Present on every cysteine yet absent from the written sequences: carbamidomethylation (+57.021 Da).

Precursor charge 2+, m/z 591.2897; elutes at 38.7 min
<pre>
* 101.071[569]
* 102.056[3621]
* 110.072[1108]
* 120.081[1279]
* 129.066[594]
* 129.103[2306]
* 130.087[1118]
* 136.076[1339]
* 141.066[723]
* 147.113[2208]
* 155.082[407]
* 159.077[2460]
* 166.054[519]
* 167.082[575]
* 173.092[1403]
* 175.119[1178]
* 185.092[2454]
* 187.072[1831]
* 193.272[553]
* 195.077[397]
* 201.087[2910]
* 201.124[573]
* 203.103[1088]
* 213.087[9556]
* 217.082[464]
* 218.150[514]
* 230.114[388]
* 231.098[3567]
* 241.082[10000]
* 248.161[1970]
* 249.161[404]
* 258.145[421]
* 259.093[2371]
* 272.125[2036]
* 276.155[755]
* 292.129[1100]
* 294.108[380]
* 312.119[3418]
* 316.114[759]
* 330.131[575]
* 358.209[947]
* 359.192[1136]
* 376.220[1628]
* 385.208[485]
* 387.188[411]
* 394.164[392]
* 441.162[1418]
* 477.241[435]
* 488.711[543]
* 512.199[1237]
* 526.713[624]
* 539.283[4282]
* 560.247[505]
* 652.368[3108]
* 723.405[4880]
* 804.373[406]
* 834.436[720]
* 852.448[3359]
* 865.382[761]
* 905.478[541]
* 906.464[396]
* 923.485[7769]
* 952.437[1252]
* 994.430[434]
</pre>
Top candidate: [Acetyl]-SEAEALYQTK
Conf.: 99%
Theoretical neutral mass: 1180.5612 Da; Mass error: +3.1 ppm; Explained intensity: 68%; Cleavages seen: 8 of 9; Source protein: Keratin, type II cytoskeletal 2 oral (KRT76, Q01546); Position in protein: 370-379
Annotation:
Imm-Q	101.071
a1	102.056
y1-H2O	129.103
y1-NH3	130.087
Imm-Y	136.076
y1	147.113
internal-EA-CO	173.092
internal-EA	201.087
internal-QT	230.114
a2	231.098
b2-H2O	241.082
y2	248.161
b2	259.093
internal-AEA	272.125
internal-YQ	292.129
b3-H2O	312.119
b3	330.131
y3-H2O	358.209
y3-NH3	359.192
y3	376.220
internal-AEAL	385.208
b4-H2O	441.162
b5-H2O	512.199
y4	539.283
y5	652.368
y6	723.405
y7-H2O	834.436
y7	852.448
y8-H2O	905.478
y8-NH3	906.464
y8	923.485

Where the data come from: The sample analysed here came from Homo sapiens. Sample details: material: saliva; clinical group: healthy; fraction: 5. Proteolytic enzyme: trypsin. Fragmented by HCD.